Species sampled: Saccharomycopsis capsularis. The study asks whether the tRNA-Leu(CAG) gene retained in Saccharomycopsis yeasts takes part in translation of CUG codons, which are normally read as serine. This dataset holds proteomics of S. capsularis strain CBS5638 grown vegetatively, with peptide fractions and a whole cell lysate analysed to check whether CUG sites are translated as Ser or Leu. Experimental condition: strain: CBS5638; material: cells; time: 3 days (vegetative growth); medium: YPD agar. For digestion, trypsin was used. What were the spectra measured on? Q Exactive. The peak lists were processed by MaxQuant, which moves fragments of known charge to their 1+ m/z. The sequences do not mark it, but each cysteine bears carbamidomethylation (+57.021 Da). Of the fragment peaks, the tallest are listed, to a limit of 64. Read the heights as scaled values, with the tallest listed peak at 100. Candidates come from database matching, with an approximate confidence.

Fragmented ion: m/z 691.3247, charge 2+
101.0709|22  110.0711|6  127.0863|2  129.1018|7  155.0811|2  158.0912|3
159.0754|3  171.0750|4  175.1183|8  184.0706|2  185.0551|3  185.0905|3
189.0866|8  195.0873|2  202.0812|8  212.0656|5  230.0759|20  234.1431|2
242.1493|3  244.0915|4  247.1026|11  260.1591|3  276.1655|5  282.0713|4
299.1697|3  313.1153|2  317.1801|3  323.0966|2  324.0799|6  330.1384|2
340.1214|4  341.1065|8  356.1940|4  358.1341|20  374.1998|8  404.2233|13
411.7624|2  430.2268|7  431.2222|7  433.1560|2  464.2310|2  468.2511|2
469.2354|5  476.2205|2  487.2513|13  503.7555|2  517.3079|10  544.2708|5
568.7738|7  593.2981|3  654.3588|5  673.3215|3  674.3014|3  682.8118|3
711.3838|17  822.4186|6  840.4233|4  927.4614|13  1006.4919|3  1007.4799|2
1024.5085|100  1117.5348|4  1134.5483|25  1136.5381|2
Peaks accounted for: {"y1": 175.1183, "y2": 276.1655, "y3": 404.2233, "y4": 517.3079, "y5": 654.3588, "y6": 711.3838, "y6^2": 356.1940, "y7": 840.4233, "y8": 927.4614, "y8^2": 464.2310, "y9": 1024.5085, "b2": 230.0759, "b3": 358.1341, "y1-NH3": 158.0912, "y7-H2O": 822.4186, "y9-H2O": 1006.4919, "y9-NH3": 1007.4799, "y9-H2O^2": 503.7555, "y10-H2O": 1134.5483, "b2-H2O": 212.0656, "b3-H2O": 340.1214, "b3-NH3": 341.1065, "a2": 202.0812, "a3": 330.1384, "p-NH3^2": 682.8118, "int PS": 185.0905, "int GH": 195.0873, "int LQ": 242.1493, "int DQ": 244.0915, "imm. Q": 101.0709, "imm. H": 110.0711}
Assignment: NDQPSEGHLQTR
P(correct): 99%
Formula: C55H88N20O22
Error: -2.4 ppm
Explained intensity: 70%
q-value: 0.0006
Order not fixed by the main ion series: N1-D2